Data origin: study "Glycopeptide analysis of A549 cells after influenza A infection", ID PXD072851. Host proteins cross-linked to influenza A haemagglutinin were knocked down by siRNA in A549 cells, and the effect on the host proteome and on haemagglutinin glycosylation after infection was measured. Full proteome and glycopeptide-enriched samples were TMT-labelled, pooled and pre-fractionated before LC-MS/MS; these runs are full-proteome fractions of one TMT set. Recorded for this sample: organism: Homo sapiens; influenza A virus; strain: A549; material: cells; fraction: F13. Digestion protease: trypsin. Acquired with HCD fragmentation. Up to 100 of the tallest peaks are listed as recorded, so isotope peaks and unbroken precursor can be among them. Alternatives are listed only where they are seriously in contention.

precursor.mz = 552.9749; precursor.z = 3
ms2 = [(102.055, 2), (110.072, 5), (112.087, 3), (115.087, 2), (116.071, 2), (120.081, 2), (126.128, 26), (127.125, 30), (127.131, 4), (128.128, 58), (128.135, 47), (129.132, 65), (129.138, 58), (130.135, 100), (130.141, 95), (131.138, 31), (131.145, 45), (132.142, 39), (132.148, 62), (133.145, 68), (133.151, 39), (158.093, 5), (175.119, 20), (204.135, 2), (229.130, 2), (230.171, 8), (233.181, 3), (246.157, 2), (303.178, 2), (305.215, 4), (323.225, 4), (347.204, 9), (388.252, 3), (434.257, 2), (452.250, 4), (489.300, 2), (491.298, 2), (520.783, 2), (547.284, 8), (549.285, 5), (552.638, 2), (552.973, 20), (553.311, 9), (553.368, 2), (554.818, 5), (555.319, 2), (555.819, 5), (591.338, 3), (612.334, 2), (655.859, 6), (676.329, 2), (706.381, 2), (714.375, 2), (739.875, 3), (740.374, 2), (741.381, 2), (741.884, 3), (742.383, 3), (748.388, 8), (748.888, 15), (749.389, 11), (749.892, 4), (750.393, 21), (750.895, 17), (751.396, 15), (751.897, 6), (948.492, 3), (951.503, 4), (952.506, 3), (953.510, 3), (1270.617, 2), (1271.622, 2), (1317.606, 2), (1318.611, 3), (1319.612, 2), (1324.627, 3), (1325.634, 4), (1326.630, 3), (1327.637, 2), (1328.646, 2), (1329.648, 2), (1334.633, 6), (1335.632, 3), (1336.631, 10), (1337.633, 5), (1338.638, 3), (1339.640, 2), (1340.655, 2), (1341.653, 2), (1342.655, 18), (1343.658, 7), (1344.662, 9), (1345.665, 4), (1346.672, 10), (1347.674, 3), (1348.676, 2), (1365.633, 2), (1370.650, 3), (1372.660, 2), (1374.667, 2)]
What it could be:
#1 [TMTpro]-EDK[TMTpro]EAETAR (confident)
Modifications: a TMTpro tag on the N-terminus and a TMTpro tag on K3 | Calculated mass: 1655.8976 Da | Intensity explained: 75% | Bonds covered: 8 of 8 | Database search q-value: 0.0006 | Precursor neutral mass: 1655.903 Da | Order not fixed by the main ion series: none
Labelled peaks:
130.135	reporter
130.141	reporter
133.145	reporter
129.132	reporter
132.148	reporter
129.138	reporter
128.128	reporter
128.135	reporter
131.145	reporter
132.142	reporter
133.151	reporter
131.138	reporter
127.125	reporter
126.128	reporter
552.973	precursor+++
175.119	y1
553.311	precursor+++ iso1
347.204	y3
547.284	y5
655.859	b6++
549.285	b2
158.093	y1-NH3
554.818	y7++
305.215	cleaved tag
127.131	reporter
591.338	b5++
112.087	Imm-R-NH3
434.257	b1
246.157	y2
491.298	b3++
102.055	Imm-E
555.319	y7++ iso1
229.130	y2-NH3
706.381	b7++
612.334	y8++
676.329	y6